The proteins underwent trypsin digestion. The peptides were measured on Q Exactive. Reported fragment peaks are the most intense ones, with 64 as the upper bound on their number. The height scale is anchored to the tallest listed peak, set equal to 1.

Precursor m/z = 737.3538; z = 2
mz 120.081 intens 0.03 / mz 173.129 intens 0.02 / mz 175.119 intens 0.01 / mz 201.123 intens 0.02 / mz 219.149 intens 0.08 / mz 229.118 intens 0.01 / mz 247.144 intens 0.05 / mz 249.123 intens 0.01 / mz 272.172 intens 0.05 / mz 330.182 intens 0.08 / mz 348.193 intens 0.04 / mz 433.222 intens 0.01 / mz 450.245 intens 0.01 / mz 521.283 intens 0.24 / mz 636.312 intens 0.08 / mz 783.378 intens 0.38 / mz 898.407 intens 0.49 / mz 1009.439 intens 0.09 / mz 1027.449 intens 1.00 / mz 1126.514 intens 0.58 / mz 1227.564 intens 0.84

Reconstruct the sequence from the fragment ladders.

Precursor record: m/z 737.3538 | charge 2+ | neutral mass 1472.693 Da.

With water plus a proton (19.018) as the starting point, the y ladder from the C-terminus reads:
y1 175.119: +156.101 = R
y3 450.245: +275.126 = maybe F + Q, or K + M(+15.99); order not shown
y4 521.283: +71.038 = A
y5 636.312: +115.029 = D
y6 783.378: +147.066 = F
y7 898.407: +115.029 = D
y8 1027.449: +129.042 = E
y9 1126.514: +99.065 = V
y10 1227.564: +101.050 = T
MH+ - last y ion: 246.14 = maybe F + V; order not shown

b ladder from the N-terminus, baseline proton = 1.007:
b2 247.144: +246.137 = maybe F + V; order not shown
b3 348.193: +101.049 = T

That gives [gap 246.137]TVEDFDA[gap 275.126]R; these steps do not settle the rest.

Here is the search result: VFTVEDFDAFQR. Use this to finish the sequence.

246.137 = VF (calculated 246.137)
275.126 = FQ (calculated 275.127)
Calculated mass 1472.694 Da; observed 1472.693 Da.

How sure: 99%
What each peak is:
* 120.081 = imm. F
* 173.129 = internal-TV-CO
* 175.119 = y1
* 201.123 = internal-TV
* 219.149 = a2
* 229.118 = internal-VE
* 247.144 = b2
* 249.123 = internal-FT
* 330.182 = b3-H2O
* 348.193 = b3
* 433.222 = y3-NH3
* 450.245 = y3
* 521.283 = y4
* 636.312 = y5
* 783.378 = y6
* 898.407 = y7
* 1009.439 = y8-H2O
* 1027.449 = y8
* 1126.514 = y9
* 1227.564 = y10